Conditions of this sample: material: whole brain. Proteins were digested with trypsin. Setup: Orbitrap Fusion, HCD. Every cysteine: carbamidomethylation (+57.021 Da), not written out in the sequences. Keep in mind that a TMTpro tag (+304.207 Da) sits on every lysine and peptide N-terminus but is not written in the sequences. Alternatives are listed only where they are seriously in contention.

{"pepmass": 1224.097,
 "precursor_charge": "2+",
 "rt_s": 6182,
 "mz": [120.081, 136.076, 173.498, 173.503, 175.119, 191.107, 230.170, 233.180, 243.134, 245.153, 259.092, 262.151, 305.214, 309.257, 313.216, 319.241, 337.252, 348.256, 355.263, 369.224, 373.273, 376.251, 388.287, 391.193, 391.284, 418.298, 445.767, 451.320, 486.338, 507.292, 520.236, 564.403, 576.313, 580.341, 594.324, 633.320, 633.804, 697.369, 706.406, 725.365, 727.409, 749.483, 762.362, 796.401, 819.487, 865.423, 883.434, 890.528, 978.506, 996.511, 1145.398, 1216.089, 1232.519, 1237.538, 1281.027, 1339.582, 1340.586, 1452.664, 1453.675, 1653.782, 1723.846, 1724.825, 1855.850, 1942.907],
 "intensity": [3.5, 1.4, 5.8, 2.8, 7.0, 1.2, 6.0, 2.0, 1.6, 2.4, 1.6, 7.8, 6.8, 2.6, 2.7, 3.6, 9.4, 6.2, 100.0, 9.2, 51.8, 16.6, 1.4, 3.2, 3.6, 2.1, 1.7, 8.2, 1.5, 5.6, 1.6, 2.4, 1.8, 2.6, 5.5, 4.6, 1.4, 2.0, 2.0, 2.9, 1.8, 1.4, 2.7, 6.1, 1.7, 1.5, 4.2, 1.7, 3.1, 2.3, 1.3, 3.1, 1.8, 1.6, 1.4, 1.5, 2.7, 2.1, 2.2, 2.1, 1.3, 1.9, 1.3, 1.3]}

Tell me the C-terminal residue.
R, arginine.

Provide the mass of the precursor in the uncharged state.
Result 2446.179 Da; calc: (m/z − 1.00728) × 2.

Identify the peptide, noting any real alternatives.
AMSMASILTNTMEELEESR (99%)

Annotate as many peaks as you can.
ion	m/z
y1	175.119
y2	262.151
y3	391.193
y4	520.236
y5	633.320
y6	762.362
y10	1237.538
b1	376.251
b2	507.292
b3	594.324
b4	725.365
b5	796.401
b6	883.434
b7	996.511
b3-H2O	576.313
b6-H2O	865.423
b7-H2O	978.506
a1	348.256
a4	697.369
whole tag	305.214